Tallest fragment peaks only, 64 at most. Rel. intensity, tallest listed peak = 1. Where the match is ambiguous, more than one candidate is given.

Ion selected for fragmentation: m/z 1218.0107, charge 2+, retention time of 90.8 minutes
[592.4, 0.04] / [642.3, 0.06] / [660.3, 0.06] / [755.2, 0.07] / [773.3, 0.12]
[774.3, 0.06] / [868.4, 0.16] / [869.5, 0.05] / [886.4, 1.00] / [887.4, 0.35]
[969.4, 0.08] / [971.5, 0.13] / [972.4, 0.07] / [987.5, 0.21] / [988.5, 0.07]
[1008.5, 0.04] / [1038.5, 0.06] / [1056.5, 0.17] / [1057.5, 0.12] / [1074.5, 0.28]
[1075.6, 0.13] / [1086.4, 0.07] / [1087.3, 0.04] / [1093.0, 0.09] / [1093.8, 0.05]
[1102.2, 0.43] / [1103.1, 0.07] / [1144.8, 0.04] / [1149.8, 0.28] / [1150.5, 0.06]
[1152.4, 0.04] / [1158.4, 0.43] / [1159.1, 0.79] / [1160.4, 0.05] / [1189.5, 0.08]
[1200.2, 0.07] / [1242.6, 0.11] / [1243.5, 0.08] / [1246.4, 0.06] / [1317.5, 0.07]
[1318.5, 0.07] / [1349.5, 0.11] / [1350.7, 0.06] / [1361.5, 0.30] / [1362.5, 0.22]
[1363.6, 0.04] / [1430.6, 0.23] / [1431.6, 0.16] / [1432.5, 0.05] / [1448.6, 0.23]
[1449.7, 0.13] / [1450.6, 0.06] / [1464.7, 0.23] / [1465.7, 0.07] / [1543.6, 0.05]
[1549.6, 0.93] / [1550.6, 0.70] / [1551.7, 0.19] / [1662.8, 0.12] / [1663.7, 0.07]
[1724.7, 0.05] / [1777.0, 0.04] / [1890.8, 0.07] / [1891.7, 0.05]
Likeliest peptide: TDADAADLITSDC(cam)DPYDSEFIT
Confidence in the match: strong
Modified residues: carbamidomethylation on C13
Error: +2.6 ppm
Share of listed intensity explained: 68%
Bond coverage: 10 of 21
Protein's organism: Escherichia coli
Observed mass: 2434.007 Da
Residues whose order the peaks leave open: T1-A6, P15-Y16, D17-T22
Peak identities:
642.3	b7-H2O
660.3	b7
755.2	b8-H2O
773.3	b8
774.3	b8 isotope
868.4	b9-H2O
869.5	b9-H2O isotope
886.4	b9
887.4	b9 isotope
969.4	b10-H2O
971.5	y8
972.4	y8 isotope
987.5	b10
988.5	b10 isotope
1056.5	b11-H2O
1057.5	b11-H2O isotope
1074.5	b11
1075.6	b11 isotope
1086.4	y9
1087.3	y9 isotope
1189.5	b12
1349.5	b13
1361.5	y11
1362.5	y11 isotope
1430.6	y12-H2O
1431.6	y12-H2O isotope
1448.6	y12
1449.7	y12 isotope
1464.7	b14
1465.7	b14 isotope
1543.6	b15-H2O
1549.6	y13
1550.6	y13 isotope
1662.8	y14
1663.7	y14 isotope
1724.7	b16
1890.8	y16
1891.7	y16 isotope

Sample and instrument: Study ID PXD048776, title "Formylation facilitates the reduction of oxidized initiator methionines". Taxonomy: Escherichia coli. Experimental condition: method: C18 nanoLC, Orbitrap Fusion Lumos, positive mode, DDA CID. Digest: trypsin. The experiment used CID for fragmentation. The fragment scans are low resolution (about ±0.5 m/z).